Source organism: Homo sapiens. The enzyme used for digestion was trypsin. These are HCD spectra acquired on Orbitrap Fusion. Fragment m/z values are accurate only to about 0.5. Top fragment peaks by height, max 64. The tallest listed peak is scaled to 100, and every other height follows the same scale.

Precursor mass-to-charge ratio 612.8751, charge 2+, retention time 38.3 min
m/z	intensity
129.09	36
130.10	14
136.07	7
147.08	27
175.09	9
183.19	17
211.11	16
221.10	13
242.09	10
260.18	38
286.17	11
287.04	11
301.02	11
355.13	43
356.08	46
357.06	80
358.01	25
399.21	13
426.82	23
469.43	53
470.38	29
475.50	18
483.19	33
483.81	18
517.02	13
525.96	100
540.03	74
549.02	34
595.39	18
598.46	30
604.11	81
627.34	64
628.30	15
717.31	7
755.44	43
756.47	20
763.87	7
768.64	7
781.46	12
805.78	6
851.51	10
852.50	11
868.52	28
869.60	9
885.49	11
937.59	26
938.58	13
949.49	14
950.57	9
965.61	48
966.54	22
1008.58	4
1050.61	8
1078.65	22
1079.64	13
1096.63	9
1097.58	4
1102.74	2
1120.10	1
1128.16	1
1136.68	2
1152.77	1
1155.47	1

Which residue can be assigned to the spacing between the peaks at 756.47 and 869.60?
Gap: 113.13 | Match: leucine or isoleucine (L/I) | Residue mass: 113.08

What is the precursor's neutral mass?
From (m/z − 1.00728) × 2 we get 1223.736 Da.

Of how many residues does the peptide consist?
Its length is 10 residues.

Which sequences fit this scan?
1. QINLQKQPKK [95%]

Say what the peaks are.
parent-18(2+) = 604.11; b9(2+) = 540.03; b4 = 469.43; b3 = 356.08; y1-18 = 129.09; y9(2+) = 549.02; y1 = 147.08; b9 = 1078.65; y6 = 756.47; y7-17 = 852.50; b2 = 242.09; y7-18 = 851.51; b8 = 950.57; y7 = 869.60; y9 = 1096.63; a9 = 1050.61; y9+i = 1097.58